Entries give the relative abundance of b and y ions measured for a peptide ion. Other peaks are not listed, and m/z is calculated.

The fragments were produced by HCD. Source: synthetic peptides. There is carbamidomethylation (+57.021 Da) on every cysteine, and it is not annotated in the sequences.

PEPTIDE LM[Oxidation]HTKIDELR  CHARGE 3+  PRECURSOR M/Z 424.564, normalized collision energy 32
175.119 28 y1
261.127 6 b2
288.203 65 y2
314.168 6 b5++
387.229 2 y6++
398.186 4 b3
417.246 54 y3
437.753 14 y7++
499.233 4 b4
506.283 52 y8++
532.273 100 y4
579.800 16 y9++
627.328 5 b5
645.357 58 y5
773.452 46 y6
874.499 58 y7

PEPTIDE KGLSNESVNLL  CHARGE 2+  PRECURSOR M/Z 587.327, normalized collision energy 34
132.102 50 y1
186.124 4 b2
245.186 51 y2
299.208 9 b3
315.166 5 b6++
358.682 10 b7++
359.229 3 y3
386.240 7 b4
408.217 1 b8++
465.238 6 b9++
500.283 8 b5
521.780 16 b10++
629.325 26 b6
716.357 47 b7
815.426 50 b8
929.469 100 b9
1042.553 11 b10

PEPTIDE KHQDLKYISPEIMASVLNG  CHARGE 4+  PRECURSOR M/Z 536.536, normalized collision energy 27
190.082 24 y2
303.166 7 y3
394.220 5 b3
404.224 7 b10+++
447.238 12 b11+++
484.933 7 b12+++
509.247 7 b4
513.790 5 b8++
528.613 8 b13+++
557.306 25 b9++
560.304 4 y6
581.303 7 b15+++
605.833 4 b10++
622.331 5 b5
670.354 100 b11++
691.344 6 y7
726.896 67 b12++
792.416 18 b13++
827.935 11 b14++
871.451 17 b15++
920.985 5 b16++

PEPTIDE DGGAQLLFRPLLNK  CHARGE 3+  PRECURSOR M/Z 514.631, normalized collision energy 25
147.113 4 y1
173.056 31 b2
230.077 35 b3
261.156 5 y2
292.692 1 y5++
301.114 13 b4
370.742 8 y6++
374.240 2 y3
429.173 3 b5
444.277 29 y7++
479.759 1 b9++
487.324 1 y4
500.819 53 y8++
542.257 3 b6
557.361 79 y9++
584.377 12 y5
621.390 91 y10++
641.369 1 b12++
655.341 1 b7
656.909 45 y11++
685.419 100 y12++
698.391 1 b13++
713.930 16 y13++
740.478 2 y6
802.409 1 b8
887.546 4 y7
958.510 1 b9
1000.630 3 y8
1113.714 1 y9

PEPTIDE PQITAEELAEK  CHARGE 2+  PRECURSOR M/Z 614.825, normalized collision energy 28
147.113 10 y1
226.119 100 b2
276.155 6 y2
339.203 32 b3
347.193 7 y3
440.250 6 b4
445.727 1 y8++
460.277 7 y4
511.287 3 b5
566.298 6 y10++
589.319 7 y5
640.330 3 b6
718.362 8 y6
769.373 4 b7
789.399 16 y7
882.457 4 b8
890.447 52 y8
953.494 3 b9
1003.531 68 y9
1082.536 2 b10
1131.589 11 y10

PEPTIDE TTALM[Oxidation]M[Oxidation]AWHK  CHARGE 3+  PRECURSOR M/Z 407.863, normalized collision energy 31
147.113 85 y1
203.103 60 b2
284.172 100 y2
344.665 10 y5++
418.183 83 y6++
470.251 66 y3
474.725 92 y7++
510.244 66 y8++
541.288 70 y4
560.768 23 y9++
688.324 72 y5
835.359 80 y6
948.443 18 y7